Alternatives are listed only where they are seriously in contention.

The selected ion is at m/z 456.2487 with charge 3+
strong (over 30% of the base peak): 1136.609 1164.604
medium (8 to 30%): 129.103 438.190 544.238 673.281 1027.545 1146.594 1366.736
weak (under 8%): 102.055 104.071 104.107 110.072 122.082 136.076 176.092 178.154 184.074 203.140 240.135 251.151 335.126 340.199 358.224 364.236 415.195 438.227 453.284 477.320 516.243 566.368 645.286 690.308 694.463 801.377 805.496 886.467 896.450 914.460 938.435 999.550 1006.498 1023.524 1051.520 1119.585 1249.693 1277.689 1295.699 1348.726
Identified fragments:
203.140  y2 +LA
340.199  y3 +H
453.284  y4 +L
566.368  y5 +L
694.463  y6 +K
415.195  b3 +REE
544.238  b4 +E
673.281  b5 +E
801.377  b6 +K
914.460  b7 +L
1027.545  b8 +L
1164.604  b9 +H
1277.689  b10 +L
805.496  y7-H2O
896.450  b7-H2O
1146.594  b9-H2O
516.243  a4
645.286  a5
886.467  a7
999.550  a8
1136.609  a9
1249.693  a10
1366.736  precursor
251.151  int. LH
364.236  int. LLH
477.320  int. LLHL
102.055  imm(E)
110.072  imm(H)
Possible peptides:
#1 REEEEKLLHLA [0.99]
Modified residues: none; Molecular formula: C59H99N17O20; Error: -0.7 ppm; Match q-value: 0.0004; Neutral mass: 1365.724 Da

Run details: Species: Homo sapiens. Conditions of this sample: strain: HCT116; material: colon cancer cells. Enzyme field: none; sample not digested. Note that the instrument was Orbitrap Fusion Lumos.